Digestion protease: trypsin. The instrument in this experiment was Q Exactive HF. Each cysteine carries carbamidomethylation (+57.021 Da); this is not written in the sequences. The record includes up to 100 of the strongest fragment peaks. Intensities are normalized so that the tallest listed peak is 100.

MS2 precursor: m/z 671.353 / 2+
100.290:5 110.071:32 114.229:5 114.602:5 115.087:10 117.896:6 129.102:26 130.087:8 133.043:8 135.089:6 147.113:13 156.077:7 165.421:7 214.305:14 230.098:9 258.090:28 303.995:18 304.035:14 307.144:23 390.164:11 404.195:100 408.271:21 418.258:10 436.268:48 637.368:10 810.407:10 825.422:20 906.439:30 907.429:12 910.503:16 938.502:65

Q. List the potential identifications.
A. KGIHPEYIPCK
Confidence: 99%
Lower-ranked matches: n/a

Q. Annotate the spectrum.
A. 404.195 [y3], 938.502 [b8], 436.268 [b4], 110.071 [immonium H], 906.439 [y7], 258.090 [PC internal], 129.102 [y1-H2O], 307.144 [y2], 408.271 [a4], 825.422 [b7], 147.113 [y1], 390.164 [PEY internal], 418.258 [b4-H2O], 230.098 [PC-CO internal], 133.043 [immonium C(cam)], 130.087 [y1-NH3]

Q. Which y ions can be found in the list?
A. y1, y2, y3 and y7.

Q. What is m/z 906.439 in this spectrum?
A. The ion y7 gives the peak at m/z 906.439; it corresponds to the last 7 residues (PEYIPCK), charge 1+.

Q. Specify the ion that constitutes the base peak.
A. m/z 404.195 = y3; the last 3 residues (PCK), charge 1+.

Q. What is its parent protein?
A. Large ribosomal subunit protein bL31 (rpmE, A0AAI8MMD8), residues 3 to 13.